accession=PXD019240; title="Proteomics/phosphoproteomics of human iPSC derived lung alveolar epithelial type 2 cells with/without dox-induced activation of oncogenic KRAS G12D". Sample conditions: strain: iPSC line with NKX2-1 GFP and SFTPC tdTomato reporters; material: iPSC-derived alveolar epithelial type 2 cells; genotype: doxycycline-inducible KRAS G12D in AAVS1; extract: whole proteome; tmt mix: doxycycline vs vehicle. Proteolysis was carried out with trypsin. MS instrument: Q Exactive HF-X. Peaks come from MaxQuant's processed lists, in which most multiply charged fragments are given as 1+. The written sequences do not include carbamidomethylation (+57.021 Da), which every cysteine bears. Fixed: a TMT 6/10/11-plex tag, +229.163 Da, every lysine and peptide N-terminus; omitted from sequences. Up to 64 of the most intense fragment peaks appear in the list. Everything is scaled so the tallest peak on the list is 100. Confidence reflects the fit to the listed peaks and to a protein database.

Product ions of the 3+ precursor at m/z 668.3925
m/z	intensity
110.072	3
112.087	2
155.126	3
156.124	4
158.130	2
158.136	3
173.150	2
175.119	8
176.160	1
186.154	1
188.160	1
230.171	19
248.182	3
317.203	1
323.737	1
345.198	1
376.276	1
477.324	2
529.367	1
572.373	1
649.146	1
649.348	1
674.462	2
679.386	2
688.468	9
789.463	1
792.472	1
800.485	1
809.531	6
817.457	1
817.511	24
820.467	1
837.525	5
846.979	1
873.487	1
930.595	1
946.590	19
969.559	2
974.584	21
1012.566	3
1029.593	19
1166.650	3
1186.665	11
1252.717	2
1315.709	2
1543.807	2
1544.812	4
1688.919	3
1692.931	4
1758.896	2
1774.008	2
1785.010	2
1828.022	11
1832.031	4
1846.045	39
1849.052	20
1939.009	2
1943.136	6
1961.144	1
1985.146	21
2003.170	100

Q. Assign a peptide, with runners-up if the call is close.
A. SKYHPDEVGKR
How sure: 99%
Close rivals: nothing close

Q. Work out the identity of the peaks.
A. 175.119: y1 +R, 688.468: y4 +VGK, 817.511: y5 +E, 1029.593: y7 +PD, 1166.650: y8 +H, 317.203: b1 +S, 674.462: b2 +K, 837.525: b3 +Y, 974.584: b4 +H, 1186.665: b6 +PD, 1315.709: b7 +E, 572.373: y3-NH3, 800.485: y5-NH3, 1012.566: y7-NH3, 649.348: b7-H2O 2+, 809.531: a3, 946.590: a4, 2003.170: p, 110.072: imm(H), 112.087: imm(R-NH3), 230.171: tag ion